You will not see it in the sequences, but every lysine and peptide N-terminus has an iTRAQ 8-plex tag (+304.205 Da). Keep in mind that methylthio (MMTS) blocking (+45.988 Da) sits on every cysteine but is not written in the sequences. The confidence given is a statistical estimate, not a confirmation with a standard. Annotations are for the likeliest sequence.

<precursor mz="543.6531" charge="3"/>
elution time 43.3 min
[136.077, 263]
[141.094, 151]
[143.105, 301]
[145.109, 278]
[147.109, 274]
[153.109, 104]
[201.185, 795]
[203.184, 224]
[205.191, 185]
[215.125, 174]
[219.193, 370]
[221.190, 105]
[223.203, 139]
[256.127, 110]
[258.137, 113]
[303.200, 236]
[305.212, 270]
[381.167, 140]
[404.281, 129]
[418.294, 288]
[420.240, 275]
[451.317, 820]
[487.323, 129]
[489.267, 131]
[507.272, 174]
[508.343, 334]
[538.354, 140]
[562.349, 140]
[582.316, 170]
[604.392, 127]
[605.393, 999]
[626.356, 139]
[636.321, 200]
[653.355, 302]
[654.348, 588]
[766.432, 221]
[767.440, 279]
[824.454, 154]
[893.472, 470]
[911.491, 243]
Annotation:
* 451.32 = y1 +K
* 508.34 = y2 +G
* 605.39 = y3 +P
* 303.20 = y3^2
* 420.24 = b1 +D
* 507.27 = b2 +S
* 654.35 = b3 +F
* 824.45 = b5 +LG
* 911.49 = b6 +S
* 489.27 = b2-H2O
* 636.32 = b3-H2O
* 893.47 = b6-H2O
* 626.36 = a3
* 305.21 = whole tag
Top candidate: DSFLGSIPGK
Reliability: near certain
Lower-ranked matches: none
Mods: only the fixed ones
Matched intensity: 47%
Bond coverage: 8 of 9
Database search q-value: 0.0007
Order taken from the database: L4-G5

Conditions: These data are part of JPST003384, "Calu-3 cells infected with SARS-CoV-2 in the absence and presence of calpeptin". Derived from Homo sapiens. Sample details: strain: Calu-3; material: cells. Protein digestion was performed with trypsin. The data come from TripleTOF 5600.